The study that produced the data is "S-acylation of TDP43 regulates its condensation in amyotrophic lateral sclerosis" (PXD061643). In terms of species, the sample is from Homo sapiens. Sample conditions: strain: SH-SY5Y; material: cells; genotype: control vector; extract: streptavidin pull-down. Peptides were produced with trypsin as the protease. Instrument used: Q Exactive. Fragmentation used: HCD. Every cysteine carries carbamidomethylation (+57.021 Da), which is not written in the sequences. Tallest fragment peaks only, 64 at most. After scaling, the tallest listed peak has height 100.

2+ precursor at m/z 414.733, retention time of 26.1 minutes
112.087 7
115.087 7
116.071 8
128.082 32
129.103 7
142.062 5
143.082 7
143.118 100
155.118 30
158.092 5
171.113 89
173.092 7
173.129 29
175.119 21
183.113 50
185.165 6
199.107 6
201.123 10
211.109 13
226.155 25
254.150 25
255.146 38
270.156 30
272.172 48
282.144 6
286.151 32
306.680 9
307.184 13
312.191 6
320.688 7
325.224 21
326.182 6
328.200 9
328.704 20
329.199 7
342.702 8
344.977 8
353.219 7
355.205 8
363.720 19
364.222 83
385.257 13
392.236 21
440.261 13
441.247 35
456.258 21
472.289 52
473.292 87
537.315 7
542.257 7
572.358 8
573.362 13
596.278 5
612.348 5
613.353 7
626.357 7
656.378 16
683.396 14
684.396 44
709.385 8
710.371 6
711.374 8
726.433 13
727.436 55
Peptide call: DIQSLPR
Posterior probability: 65%
Other candidates: something else - 35%
Precursor neutral mass: 827.451 Da
Peaks accounted for: 112.09: imm(R-NH3); 158.09: y1-NH3; 175.12: y1; 201.12: a2; 211.11: b2-H2O; 255.15: y2-NH3; 272.17: y2; 385.26: y3; 472.29: y4